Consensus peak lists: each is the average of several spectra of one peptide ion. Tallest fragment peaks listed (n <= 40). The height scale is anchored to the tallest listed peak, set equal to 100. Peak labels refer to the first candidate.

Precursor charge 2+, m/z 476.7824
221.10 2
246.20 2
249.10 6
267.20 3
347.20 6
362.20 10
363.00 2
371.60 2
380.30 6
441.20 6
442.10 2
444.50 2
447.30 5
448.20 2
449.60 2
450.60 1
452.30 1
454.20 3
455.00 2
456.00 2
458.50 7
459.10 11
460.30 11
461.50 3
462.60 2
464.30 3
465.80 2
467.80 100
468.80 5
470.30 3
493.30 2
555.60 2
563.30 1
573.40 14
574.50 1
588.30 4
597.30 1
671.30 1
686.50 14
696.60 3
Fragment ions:
- 347.20: y3 +TAR
- 460.30: y4 +L
- 573.40: y5 +I
- 686.50: y6 +I
- 267.20: b2 +EH
- 380.30: b3 +I
- 249.10: b2-H2O
- 362.20: b3-H2O
- 588.30: b5-H2O
- 467.80: p-H2O++
- 574.50: y5 isotope
Rank 1: EHIILTAR
How sure: 0.99
Modified residues: none | Calculated mass: 951.5502 Da | Explained intensity: 69% | Bonds covered: 4 of 7 | Protein: Cytochrome b-c1 complex subunit 2, mitochondrial (qcr2, P78761) | Residues: 99-106 | Taxon: Schizosaccharomyces pombe | Residues whose order the peaks leave open: E1-H2, T6-R8

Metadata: Sample organism: Schizosaccharomyces pombe. Peptides were fragmented with CID. Fragment m/z values are accurate only to about 0.5.